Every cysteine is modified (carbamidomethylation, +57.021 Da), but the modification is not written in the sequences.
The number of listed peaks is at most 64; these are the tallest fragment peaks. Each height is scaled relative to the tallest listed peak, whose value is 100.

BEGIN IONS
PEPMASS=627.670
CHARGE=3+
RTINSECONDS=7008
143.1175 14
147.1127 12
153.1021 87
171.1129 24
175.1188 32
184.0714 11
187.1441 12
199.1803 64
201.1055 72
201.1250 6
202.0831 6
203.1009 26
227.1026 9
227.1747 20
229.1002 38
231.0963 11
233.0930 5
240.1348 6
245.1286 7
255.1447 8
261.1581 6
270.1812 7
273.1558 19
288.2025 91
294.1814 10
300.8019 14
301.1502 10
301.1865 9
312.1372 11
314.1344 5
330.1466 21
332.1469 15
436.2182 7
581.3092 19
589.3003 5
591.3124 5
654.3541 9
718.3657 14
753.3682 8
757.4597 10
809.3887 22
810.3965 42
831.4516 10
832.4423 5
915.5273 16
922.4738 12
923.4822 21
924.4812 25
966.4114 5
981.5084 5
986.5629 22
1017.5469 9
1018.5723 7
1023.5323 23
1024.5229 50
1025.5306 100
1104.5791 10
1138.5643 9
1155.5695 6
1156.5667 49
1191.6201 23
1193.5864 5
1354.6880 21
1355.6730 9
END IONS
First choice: ILGSGVYSSSVLHGMVFK
Certainty: high, 99%
Other candidates: none in contention
PTMs: none
Calculated monoisotopic mass: 1879.9866 Da
Cleavages seen: 10 of 17
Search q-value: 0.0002
Organism: Rattus norvegicus
Residues the ladder does not order: G3-V6, S10-V11, G14-V16
Fragment assignments: 147.1127 = y1, 199.1803 = a2, 227.1747 = b2, 294.1814 = y2, 581.3092 = y5, 718.3657 = y6, 831.4516 = y7, 1017.5469 = y9, 1104.5791 = y10, 1191.6201 = y11, 1354.6880 = y12

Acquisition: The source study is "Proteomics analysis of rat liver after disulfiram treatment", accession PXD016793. Biological source: Rattus norvegicus. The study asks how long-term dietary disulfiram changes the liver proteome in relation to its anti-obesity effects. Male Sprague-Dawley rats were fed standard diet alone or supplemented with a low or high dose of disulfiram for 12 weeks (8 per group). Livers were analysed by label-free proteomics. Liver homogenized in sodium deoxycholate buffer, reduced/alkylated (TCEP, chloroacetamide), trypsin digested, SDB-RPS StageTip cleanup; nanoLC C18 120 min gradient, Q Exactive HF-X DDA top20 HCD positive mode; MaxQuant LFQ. Experimental condition: strain: Sprague-Dawley; material: liver; treatment: none (standard diet alone); dose: 0 mg/kg body weight; medium: standard diet; time: 12 weeks. Proteins were digested with trypsin. Fragmentation: HCD.